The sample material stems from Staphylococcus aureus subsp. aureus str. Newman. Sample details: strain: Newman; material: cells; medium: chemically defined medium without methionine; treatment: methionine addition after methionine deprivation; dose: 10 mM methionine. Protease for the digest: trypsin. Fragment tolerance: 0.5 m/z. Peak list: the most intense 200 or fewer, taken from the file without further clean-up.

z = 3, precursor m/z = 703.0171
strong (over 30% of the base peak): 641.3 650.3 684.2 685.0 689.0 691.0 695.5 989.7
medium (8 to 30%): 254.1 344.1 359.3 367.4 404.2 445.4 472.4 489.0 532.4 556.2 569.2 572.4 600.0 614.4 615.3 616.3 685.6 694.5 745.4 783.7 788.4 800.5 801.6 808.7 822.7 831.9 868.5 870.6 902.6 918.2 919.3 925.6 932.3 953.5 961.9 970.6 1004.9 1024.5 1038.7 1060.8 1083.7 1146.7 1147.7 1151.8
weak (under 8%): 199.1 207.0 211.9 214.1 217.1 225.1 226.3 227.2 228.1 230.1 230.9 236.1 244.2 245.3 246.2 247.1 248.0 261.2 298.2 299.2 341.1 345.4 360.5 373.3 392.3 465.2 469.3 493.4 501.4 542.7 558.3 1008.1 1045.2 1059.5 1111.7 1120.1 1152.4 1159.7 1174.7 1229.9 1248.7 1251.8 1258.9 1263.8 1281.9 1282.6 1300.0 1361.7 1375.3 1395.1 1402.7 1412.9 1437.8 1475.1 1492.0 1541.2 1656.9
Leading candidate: EHNLDTPYLDTIYSFLR[Label:13C(6)15N(4)]
Conf.: 99%
Molecular formula: C90[13C]6H141N19[15N]4O30; Calculated mass: 2106.0297 Da; Error: -0.1 ppm; Matched intensity: 30%; Bond coverage: 10 of 16; Protein's organism: Staphylococcus aureus; Stretches of unproven order: H2-Y8
Peak annotations:
y2 298.2
y3 445.4
y4 532.4
b10^2 600.0
b11-H2O^2 641.3
b11^2 650.3
y5 695.5
b13^2 788.4
y6 808.7
b14^2 831.9
b16^2 961.9
b8 970.6
y16^2 989.7
b9 1083.7
b12 1412.9